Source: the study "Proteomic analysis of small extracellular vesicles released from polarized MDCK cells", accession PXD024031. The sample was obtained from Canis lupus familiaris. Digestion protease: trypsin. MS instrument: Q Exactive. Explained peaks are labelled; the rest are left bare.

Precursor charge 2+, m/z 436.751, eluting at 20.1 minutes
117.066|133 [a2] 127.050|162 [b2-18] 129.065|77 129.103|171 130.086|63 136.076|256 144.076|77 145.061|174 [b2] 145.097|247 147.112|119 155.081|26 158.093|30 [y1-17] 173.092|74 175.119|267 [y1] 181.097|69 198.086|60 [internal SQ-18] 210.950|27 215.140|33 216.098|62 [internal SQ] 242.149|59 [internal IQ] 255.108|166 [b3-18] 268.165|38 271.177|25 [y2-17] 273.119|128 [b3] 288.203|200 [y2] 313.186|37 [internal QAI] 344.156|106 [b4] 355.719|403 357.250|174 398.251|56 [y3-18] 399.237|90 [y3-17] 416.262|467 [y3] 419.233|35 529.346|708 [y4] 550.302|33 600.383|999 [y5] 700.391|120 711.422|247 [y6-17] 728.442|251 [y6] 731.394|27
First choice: GSQAIQLR - 99%
PTMs: none | Molecular formula: C36H65N13O12 | Calculated monoisotopic mass: 871.4876 Da | Share of listed intensity explained: 68% | Bonds covered: 6 of 7 | From protein: Laminin subunit beta-3 (LAMB3, A0A8C0SZC7) | Position in protein: 1136-1143 | Observed mass: 871.487 Da | Order taken from the database: G1-S2